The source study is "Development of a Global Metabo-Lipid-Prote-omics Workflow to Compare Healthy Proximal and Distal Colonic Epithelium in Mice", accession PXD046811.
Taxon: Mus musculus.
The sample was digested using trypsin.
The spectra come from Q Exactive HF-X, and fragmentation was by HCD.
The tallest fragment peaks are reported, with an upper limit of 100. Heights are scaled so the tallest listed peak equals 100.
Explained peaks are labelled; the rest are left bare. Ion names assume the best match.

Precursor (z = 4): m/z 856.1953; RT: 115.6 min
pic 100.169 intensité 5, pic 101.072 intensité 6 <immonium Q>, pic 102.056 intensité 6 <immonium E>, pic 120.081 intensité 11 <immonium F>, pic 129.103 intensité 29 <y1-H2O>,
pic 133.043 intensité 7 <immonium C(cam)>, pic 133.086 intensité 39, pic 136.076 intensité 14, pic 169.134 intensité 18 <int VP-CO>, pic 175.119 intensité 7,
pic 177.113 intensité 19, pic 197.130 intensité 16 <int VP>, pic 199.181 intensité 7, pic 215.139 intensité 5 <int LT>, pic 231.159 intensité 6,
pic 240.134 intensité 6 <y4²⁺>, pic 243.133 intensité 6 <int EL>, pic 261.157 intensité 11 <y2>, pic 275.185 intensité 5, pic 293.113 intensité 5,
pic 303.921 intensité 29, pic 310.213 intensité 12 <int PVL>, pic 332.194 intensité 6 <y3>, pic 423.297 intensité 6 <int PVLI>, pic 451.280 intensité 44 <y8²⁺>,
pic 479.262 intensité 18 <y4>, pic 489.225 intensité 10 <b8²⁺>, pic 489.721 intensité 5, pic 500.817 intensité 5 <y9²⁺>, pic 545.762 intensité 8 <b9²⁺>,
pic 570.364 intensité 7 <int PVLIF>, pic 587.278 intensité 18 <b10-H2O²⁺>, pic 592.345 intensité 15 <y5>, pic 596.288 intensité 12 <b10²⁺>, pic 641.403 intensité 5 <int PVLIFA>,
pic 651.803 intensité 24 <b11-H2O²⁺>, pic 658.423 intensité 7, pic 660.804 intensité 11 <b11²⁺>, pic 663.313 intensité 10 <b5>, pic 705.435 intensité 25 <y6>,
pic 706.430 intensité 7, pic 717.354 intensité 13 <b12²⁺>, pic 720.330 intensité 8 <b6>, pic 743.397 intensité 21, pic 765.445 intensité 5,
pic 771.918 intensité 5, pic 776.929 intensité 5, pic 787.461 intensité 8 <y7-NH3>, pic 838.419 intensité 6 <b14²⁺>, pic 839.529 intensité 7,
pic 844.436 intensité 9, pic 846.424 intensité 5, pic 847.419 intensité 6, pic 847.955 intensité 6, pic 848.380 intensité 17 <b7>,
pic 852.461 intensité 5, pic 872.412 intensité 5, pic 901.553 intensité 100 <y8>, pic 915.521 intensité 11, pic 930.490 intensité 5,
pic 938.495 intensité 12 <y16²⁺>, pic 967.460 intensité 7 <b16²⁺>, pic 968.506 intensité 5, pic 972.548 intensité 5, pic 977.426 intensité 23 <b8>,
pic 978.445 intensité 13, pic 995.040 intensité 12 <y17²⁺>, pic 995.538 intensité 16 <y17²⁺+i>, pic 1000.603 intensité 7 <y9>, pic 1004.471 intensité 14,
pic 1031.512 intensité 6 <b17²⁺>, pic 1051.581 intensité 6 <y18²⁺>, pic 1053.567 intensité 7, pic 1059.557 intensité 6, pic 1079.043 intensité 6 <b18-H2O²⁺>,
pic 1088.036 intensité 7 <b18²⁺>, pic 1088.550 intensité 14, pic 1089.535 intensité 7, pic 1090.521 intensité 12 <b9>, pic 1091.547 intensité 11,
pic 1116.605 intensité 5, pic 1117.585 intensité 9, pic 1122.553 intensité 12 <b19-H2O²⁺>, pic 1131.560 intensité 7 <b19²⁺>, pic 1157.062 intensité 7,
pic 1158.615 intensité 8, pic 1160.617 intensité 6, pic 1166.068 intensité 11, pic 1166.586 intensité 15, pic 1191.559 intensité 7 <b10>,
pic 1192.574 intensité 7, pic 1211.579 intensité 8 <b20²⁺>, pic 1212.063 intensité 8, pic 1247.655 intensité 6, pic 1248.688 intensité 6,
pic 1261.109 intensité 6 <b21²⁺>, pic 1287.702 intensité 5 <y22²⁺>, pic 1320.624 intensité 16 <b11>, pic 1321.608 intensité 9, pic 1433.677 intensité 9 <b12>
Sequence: RFEETGQELTELLEEEKLSC(+57.02)VPVLIFANK
Posterior probability: 99%
Elemental formula: C152H245N37O50S
Intensity explained: 62%
From protein: ADP-ribosylation factor-like protein 3 (Arl3, Q9WUL7)
Species: Mus musculus
Residues the ladder does not order: R1-T5, P22-V23, N28-K29